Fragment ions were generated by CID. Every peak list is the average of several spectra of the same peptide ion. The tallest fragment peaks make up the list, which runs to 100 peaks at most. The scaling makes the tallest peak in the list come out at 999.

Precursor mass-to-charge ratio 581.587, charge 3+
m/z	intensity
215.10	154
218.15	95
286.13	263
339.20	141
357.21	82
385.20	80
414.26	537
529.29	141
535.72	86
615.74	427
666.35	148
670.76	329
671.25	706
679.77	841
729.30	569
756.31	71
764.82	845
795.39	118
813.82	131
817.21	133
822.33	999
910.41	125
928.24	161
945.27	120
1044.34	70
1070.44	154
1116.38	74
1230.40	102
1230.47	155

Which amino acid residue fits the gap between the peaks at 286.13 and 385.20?
The gap comes to 99.07. The residue that fits is valine (V), residue mass 99.07.

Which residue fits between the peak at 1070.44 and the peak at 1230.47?
gap=160.03; residue=cysteine (C) with carbamidomethylation; residue mass=160.03

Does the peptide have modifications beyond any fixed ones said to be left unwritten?
Yes. To report: carbamidomethylation on C6 and carbamidomethylation on C7.

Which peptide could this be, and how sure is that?
  VDAVQC(+57.02)C(+57.02)DEHDPVAK: 99%

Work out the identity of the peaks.
- y2, 218.15
- y4, 414.26
- y5, 529.29
- y6, 666.35
- y7, 795.39
- y8, 910.41
- y9, 1070.44
- y9^2, 535.72
- y10, 1230.47
- y10^2, 615.74
- y11^2, 679.77
- y12^2, 729.30
- y13^2, 764.82
- y14^2, 822.33
- b2, 215.10
- b3, 286.13
- b4, 385.20
- y11-H2O^2, 670.76
- y11-NH3^2, 671.25
- y13-NH3^2, 756.31
- y14-NH3^2, 813.82
- a4, 357.21

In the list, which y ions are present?
y2, y4, y5, y6, y7, y8, y9, y10, y11, y12, y13 and y14.

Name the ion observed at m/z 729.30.
m/z 729.30 represents y12^2, namely the last 12 residues (VQCCDEHDPVAK), charge 2+.

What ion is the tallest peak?
m/z 822.33 is identified as y14^2, representing the last 14 residues (DAVQCCDEHDPVAK), charge 2+.